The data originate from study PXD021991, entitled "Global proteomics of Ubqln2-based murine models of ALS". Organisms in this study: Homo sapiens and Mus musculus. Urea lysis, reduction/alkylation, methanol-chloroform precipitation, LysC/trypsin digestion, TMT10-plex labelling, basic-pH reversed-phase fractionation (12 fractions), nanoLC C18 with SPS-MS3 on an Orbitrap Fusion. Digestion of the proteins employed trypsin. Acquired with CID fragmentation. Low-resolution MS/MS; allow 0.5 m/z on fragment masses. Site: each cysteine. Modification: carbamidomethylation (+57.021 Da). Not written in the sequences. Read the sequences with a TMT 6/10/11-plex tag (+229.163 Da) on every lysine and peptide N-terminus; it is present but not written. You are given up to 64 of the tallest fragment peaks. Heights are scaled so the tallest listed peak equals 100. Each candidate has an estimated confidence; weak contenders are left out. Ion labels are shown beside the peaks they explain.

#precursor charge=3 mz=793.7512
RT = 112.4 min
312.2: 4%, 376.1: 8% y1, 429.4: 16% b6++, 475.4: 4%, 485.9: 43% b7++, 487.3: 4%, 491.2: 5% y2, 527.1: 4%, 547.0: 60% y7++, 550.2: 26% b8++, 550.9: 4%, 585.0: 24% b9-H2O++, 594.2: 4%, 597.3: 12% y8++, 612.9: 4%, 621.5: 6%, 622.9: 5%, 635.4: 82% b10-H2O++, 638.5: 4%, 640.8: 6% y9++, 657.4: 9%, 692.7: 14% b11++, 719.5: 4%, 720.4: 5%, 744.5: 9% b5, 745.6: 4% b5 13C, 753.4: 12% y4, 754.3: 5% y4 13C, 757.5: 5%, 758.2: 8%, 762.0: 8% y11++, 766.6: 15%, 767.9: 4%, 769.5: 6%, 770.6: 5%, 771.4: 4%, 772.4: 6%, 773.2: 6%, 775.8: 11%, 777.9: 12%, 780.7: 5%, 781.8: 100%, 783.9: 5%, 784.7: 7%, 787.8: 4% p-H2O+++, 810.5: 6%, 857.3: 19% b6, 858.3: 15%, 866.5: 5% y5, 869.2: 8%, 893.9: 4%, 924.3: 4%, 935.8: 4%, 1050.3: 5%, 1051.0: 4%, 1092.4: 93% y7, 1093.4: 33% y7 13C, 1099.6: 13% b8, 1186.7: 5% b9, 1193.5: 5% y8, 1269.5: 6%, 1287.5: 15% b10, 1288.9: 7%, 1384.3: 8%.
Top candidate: SEVQAIIESTPELDM(ox)DK (prob. 99%)
Explained intensity: 62%; Cleavages seen: 11 of 16